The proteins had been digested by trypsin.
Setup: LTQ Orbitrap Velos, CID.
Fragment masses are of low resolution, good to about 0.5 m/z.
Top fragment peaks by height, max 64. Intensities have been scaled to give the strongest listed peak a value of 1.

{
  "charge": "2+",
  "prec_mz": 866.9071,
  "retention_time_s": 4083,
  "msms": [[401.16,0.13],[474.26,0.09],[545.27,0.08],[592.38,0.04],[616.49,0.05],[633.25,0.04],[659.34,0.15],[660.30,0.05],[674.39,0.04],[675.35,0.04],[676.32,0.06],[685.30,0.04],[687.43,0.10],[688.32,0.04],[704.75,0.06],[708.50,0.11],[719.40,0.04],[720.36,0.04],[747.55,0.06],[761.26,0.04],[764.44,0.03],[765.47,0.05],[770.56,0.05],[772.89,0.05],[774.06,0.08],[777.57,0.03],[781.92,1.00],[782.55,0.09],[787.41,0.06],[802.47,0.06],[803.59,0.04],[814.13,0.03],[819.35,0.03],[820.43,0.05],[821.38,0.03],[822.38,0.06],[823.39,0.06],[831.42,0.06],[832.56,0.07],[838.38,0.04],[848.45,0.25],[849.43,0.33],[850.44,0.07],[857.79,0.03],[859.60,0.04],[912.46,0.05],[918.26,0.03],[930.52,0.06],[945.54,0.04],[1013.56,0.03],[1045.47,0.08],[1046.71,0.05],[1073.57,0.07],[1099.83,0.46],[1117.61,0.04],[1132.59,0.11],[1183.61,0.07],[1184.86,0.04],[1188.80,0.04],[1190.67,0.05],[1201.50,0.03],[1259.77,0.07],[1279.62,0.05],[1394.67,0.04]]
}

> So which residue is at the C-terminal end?
That is arginine (R).

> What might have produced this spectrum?
  VAPADFSDAGDAAAGLER, confident, 99%

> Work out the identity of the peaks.
474.26 = y4+; 545.27 = y5+; 616.49 = y6+; 687.43 = y7+; 781.92 = y16++; 802.47 = y8+; 803.59 = y8+ iso1; 859.60 = y9+; 912.46 = y10-H2O+; 930.52 = y10+; 1045.47 = y11+; 1117.61 = b12+; 1132.59 = y12+; 1279.62 = y13+; 1394.67 = y14+

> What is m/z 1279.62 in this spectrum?
Ion y13+ is the peak at m/z 1279.62: the last 13 residues (FSDAGDAAAGLER), charge 1+.

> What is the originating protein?
Uncharacterized protein (MXAN_0144, Q1DFZ6), residues 583 to 600.

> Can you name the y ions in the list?
y4, y5, y6, y7, y8, y9, y10, y11, y12, y13, y14 and y16.